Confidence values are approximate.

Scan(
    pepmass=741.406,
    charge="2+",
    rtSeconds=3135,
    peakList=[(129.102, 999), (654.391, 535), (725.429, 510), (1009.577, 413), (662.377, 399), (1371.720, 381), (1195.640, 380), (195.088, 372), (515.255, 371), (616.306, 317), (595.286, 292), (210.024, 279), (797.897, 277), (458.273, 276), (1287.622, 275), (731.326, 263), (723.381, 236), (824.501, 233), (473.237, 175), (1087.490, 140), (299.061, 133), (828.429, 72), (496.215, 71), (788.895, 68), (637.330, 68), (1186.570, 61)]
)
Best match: SAKGEGQVAPVPVSR, probability 99%
Modifications: none | Chemical formula: C63H108N20O21 | Monoisotopic mass: 1480.7998 Da | Intensity explained: 39% | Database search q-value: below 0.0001 | Protein: 2-ketogluconokinase (kguK, Q88HH9) | Position in protein: 238-252 | Species: Pseudomonas putida | Order not fixed by the main ion series: S1-A2, G4-E5, G6-Q7, P10-V11, P12-R15
Ions assigned: y4 458.273, y6 654.391, y7 725.429, y8 824.501, y10 1009.577, y12 1195.640, y13(2+) 662.377, b5 473.237, b9 828.429

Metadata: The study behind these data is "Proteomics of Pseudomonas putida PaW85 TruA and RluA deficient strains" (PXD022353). Sample from Pseudomonas putida KT2440. The sample: strain: PaW85 (KT2440 isogenic); material: whole cells; genotype: wild type; medium: M9 glucose + casamino acids; time: mid-log phase. Proteins were cut into peptides with trypsin. Measured on LTQ Orbitrap XL.